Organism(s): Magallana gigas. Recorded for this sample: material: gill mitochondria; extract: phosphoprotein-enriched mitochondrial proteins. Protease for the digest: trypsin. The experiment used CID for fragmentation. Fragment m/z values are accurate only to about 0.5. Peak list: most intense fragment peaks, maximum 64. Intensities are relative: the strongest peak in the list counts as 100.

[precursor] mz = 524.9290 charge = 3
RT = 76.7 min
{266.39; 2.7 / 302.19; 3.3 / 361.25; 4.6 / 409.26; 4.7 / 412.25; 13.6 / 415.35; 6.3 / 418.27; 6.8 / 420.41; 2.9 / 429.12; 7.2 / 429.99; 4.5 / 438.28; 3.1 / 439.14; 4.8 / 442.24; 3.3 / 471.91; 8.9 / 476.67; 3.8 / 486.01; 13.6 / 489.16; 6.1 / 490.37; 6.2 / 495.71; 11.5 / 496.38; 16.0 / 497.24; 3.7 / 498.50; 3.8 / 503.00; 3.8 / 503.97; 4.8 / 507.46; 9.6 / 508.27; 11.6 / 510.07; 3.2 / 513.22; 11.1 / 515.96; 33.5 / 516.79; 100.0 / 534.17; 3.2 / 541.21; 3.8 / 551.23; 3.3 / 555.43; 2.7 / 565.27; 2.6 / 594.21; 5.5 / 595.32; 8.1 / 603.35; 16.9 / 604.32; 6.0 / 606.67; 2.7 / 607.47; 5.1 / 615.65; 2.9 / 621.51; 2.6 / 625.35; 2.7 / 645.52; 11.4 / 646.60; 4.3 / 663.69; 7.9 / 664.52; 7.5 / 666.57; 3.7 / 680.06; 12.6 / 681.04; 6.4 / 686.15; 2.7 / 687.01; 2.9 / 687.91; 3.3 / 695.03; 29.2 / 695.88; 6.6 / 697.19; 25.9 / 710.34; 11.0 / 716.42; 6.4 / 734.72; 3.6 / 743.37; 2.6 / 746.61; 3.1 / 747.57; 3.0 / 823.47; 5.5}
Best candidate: SPVYHC[Carbamidomethyl]LLNQWR
P(correct): 99%
Close rivals: none close
Elemental formula: C71H105N21O18S
Theoretical neutral mass: 1571.7667 Da
Matched intensity: 18%
Backbone bonds with an ion: 6 of 11
Precursor neutral mass: 1571.765 Da
Labelled peaks: 361.25 (y2), 486.01 (b8^2), 495.71 (y7^2), 603.35 (y4), 604.32 (y4 13C), 645.52 (y9^2), 695.03 (y10^2), 716.42 (y5)